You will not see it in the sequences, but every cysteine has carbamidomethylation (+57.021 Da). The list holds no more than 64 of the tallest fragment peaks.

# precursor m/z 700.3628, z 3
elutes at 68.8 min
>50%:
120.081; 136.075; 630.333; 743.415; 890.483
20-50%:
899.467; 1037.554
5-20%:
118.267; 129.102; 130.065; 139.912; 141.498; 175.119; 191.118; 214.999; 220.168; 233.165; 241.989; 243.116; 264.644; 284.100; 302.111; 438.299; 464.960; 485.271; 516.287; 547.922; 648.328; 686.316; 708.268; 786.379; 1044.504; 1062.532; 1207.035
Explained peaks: 175.119 (y1+ +R) | 516.287 (y4+ +NNI) | 630.333 (y5+ +N) | 743.415 (y6+ +I) | 890.483 (y7+ +F) | 1037.554 (y8+ +F) | 302.111 (b2+ +DW) | 786.379 (b6+) | 899.467 (b7+ +L) | 1062.532 (b8+ +Y) | 284.100 (b2-H2O+) | 1044.504 (b8-H2O+) | 485.271 (internal IKDQ) | 120.081 (Imm-F) | 136.075 (Imm-Y)
Possible peptides: {"DWIKDQLYFFINNNIR": "secure, 99%"}
Modified residues: none
Elemental formula: C99H143N25O26
Mass error: +1.4 ppm
Explained intensity: 75%
Precursor neutral mass: 2098.067 Da
Order not shown by the fragments: D1-W2, I3-Q6, N13-I15

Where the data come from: The sample material stems from Homo sapiens. Digestion: trypsin. These are HCD spectra.